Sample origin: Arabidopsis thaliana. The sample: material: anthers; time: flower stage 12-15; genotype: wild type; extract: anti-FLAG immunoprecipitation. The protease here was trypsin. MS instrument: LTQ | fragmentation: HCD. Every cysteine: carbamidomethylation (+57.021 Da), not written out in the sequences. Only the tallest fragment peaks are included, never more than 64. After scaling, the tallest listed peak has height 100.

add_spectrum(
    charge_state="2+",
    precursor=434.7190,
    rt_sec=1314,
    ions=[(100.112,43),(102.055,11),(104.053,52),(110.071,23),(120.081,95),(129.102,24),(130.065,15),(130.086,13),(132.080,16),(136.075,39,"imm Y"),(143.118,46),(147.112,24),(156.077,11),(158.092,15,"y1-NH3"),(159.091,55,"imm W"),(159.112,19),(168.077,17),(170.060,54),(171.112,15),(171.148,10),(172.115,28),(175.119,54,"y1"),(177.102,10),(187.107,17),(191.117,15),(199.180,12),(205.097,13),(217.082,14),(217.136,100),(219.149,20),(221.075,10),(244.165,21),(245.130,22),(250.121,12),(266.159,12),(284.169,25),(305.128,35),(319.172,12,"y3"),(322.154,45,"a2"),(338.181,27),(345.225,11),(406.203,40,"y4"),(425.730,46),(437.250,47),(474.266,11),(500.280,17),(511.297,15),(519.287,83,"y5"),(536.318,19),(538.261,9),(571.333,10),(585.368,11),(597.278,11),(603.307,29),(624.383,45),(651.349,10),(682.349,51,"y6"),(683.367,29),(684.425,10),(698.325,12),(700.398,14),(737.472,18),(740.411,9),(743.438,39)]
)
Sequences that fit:
1) WYLSGSR: near certain
Monoisotopic mass: 867.4239 Da | Precursor mass error: -0.5 ppm | Explained intensity: 23% | Cleavages seen: 5 of 6 | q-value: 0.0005